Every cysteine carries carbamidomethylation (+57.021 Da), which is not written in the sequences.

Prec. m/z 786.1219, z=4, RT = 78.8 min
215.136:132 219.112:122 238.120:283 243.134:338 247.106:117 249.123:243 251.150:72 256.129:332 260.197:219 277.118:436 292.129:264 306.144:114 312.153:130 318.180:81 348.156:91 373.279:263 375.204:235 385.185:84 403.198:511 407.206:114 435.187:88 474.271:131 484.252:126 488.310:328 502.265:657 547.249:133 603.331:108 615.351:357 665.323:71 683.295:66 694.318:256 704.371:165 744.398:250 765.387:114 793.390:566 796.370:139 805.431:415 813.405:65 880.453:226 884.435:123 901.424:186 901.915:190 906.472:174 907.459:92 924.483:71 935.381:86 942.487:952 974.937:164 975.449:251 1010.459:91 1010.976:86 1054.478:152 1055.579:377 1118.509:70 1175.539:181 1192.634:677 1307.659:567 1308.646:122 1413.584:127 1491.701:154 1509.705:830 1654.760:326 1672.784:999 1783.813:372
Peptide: AGYPSAFVIESAFEYSDN[Deamidated]HIHTTDDLIK
Estimated confidence: probable, 95%
Other candidates: nothing close
Chemical formula: C142H205N33O48 | Calculated mass: 3140.4615 Da | Mass error: -0.9 ppm | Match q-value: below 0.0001 | Protein: Peptide hydrolase (SMACR_01126, A0A8S8ZU21) | Species: Sordaria macrospora
Peak labels:
mz,ion
219.112,internal AF
238.120,internal PSA-H2O
243.134,internal IE
249.123,internal FE-CO
251.150,internal HI
256.129,internal PSA
260.197,y2
277.118,internal FE
292.129,b3
306.144,internal SAF
318.180,internal AFV
348.156,internal YPS
373.279,y3
403.198,internal PSAF
435.187,internal ESAF
488.310,y4
502.265,internal PSAFV
547.249,b6
603.331,y5
615.351,internal PSAFVI
694.318,b7
704.371,y6
793.390,b8
805.431,y7
901.424,y15 2+
906.472,b9
924.483,y8-H2O
942.487,y8
974.937,y16 2+
1010.459,y17 2+
1055.579,y9
1118.509,y19 2+
1192.634,y10
1307.659,y11
1491.701,y13-H2O
1509.705,y13
1654.760,y14-H2O
1672.784,y14
1783.813,y15-H2O

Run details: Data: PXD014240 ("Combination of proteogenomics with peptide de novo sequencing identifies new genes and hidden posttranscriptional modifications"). This one is from Sordaria macrospora. Conditions of this sample: strain: R19027 (wild type); genotype: wild type; genome: PRJNA391581; material: mycelium; time: 7 days; medium: BMM liquid medium; method: trypsin digestion, pH 8. Cleavage enzyme: trypsin.